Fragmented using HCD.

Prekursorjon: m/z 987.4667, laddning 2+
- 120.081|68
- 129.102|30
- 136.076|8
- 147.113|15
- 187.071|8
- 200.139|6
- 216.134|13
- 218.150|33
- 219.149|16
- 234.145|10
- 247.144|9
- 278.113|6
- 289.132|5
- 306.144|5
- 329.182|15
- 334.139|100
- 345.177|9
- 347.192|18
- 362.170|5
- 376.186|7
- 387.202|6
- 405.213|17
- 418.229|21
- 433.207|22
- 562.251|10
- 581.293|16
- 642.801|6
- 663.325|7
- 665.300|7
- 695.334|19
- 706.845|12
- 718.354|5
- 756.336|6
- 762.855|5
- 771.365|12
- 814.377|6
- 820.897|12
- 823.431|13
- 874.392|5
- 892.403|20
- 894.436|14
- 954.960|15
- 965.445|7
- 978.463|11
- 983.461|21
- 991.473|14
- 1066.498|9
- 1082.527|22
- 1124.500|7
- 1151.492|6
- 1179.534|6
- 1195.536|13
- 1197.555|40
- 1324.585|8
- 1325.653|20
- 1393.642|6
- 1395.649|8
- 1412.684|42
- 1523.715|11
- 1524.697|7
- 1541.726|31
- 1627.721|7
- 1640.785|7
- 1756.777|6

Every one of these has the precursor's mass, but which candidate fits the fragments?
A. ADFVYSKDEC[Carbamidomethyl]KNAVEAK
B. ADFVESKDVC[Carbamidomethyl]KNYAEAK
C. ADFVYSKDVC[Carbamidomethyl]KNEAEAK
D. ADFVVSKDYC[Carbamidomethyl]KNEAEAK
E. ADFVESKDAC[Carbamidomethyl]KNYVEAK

It's B: ADFVESKDVC[Carbamidomethyl]KNYAEAK.

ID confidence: very high, 99%
Labelled peaks:
120.081 imm F
129.102 y1-H2O
136.076 imm Y
147.113 y1
187.071 b2
200.139 y2-H2O
216.134 internal SK
218.150 y2
219.149 internal FV-CO
247.144 internal FV
278.113 internal NY
289.132 internal C[Carbamidomethyl]K
306.144 a3
329.182 y3-H2O
334.139 b3
345.177 internal ESK
347.192 y3
362.170 internal DFV
376.186 internal FVE
405.213 a4
418.229 y4
433.207 b4
562.251 b5
581.293 y5
663.325 y11++
695.334 y6
706.845 y12++
762.855 y13-NH3++
771.365 y13++
814.377 b14++
820.897 y14++
823.431 y7
874.392 b8-H2O
892.403 b8
894.436 y15++
965.445 y8-H2O
978.463 precursor-H2O++
983.461 y8
991.473 b9
1082.527 y9
1151.492 b10
1197.555 y10
1325.653 y11
1393.642 b12
1395.649 y12-NH3
1412.684 y12
1523.715 y13-H2O
1524.697 y13-NH3
1541.726 y13
1640.785 y14
1756.777 b15